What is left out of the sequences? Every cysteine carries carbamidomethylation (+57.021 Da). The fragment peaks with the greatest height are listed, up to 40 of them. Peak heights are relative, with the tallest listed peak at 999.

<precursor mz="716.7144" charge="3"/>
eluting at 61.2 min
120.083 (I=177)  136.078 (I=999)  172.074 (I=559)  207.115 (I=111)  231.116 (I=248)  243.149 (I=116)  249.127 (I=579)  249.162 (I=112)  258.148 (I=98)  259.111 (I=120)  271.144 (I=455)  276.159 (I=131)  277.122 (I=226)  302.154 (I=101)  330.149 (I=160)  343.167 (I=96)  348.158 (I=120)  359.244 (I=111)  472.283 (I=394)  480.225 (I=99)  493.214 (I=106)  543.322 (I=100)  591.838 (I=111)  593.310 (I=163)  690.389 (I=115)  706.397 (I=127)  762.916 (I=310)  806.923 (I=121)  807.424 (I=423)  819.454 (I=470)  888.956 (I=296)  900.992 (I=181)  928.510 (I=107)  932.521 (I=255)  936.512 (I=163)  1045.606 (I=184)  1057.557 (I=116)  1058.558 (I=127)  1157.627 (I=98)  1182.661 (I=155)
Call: EFAYINDLHILEFAPVEK, probability 0.99
Mods: none
Explained intensity: 61%
Backbone bonds with an ion: 11 of 17
From protein: Probable septum site-determining protein MinC (minC, A0A2R8A1P7)
Location: 197-214
Species: Carnobacterium divergens
Order taken from the database: E1-F2, N6-L8, L11-E12, P15-V16, E17-K18
Marked peaks: Y immonium at 136.078, a2 at 249.127, y14++ at 819.454, y4 at 472.283, y13++ at 762.916, y8 at 932.521, b2 at 277.122, y9 at 1045.606, y15++ at 900.992, F immonium at 120.083, y16++ at 936.512, b3-H2O at 330.149, y10 at 1182.661, y2 at 276.159, b2-H2O at 259.111, b3 at 348.158, y6 at 690.389, y10++ at 591.838, b4-H2O at 493.214, y5 at 543.322, int NDLH at 480.225, y2-H2O at 258.148, int IND at 343.167
Probable co-eluting peptide: GNVVYPDMLVEHFGLDALR (3+), giving b2 at 172.074, b3 at 271.144, y3 at 359.244, y8 at 928.510, y9 at 1057.557

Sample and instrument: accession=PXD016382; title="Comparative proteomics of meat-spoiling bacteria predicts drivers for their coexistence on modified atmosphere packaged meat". Conditions of this sample: material: bacterial cells; medium: meat simulation medium; time: exponential growth phase. enzyme=trypsin. Recorded with HCD fragmentation (instrument: Q Exactive HF-X).